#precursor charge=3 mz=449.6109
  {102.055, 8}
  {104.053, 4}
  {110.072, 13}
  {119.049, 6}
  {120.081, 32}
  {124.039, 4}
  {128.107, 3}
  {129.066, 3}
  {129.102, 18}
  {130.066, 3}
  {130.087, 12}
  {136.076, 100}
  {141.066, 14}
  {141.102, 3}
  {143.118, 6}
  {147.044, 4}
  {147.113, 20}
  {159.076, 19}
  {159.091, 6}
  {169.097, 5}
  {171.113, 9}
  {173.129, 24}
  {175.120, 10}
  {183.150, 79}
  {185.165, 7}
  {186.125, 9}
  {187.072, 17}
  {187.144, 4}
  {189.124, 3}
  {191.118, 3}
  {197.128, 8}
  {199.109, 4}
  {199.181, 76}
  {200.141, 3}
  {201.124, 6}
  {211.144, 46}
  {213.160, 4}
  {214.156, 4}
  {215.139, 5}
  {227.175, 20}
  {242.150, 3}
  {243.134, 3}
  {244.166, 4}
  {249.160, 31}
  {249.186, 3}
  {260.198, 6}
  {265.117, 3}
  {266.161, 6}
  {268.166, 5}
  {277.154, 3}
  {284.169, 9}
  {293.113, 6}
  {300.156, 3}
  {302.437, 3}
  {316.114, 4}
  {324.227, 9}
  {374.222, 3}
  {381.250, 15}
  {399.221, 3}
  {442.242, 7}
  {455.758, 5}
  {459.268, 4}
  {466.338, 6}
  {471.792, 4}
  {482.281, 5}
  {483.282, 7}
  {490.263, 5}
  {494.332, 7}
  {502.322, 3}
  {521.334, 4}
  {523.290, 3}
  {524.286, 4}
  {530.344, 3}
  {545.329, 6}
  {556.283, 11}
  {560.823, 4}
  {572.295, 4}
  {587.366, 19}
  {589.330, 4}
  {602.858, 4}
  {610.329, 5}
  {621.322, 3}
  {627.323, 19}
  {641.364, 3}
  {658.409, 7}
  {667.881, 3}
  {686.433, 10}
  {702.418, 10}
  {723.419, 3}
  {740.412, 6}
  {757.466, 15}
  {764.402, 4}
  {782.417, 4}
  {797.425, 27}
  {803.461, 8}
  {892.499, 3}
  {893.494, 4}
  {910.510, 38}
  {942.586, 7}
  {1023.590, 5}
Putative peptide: LLPLYFPRSLK - very high, 99%
Mods: none
Calculated monoisotopic mass: 1345.8122 Da
Precursor mass error: -1.0 ppm
Explained intensity: 34%
Backbone bonds with an ion: 6 of 10
From protein: Ganglioside-induced differentiation-associated protein 2 (GDAP2, Q9NXN4)
Residues: 218-228
Measured neutral mass: 1345.811 Da
Order not shown by the fragments: F6-S9
Fragment assignments: {"y1": 147.113, "y2": 260.198, "y6^2+": 374.222, "y7": 910.510, "y7^2+": 455.758, "y8": 1023.590, "y9^2+": 560.823, "b2": 227.175, "b3": 324.227, "y1-18": 129.102, "y1-17": 130.087, "y7-18": 892.499, "y7-17": 893.494, "a2": 199.181, "imm(F)": 120.081, "imm(Y)": 136.076}

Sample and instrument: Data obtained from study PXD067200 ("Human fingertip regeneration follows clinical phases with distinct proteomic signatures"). Biological source: Homo sapiens. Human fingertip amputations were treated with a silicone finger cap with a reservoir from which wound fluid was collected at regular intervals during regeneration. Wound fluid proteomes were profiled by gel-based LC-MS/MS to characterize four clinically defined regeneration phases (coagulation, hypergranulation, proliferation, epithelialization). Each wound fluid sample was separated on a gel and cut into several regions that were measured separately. The sample: material: wound fluid; clinical group: fingertip amputation wound; treatment: silicone finger cap. The protein sample was treated with trypsin for digestion. Data were collected on Q Exactive HF.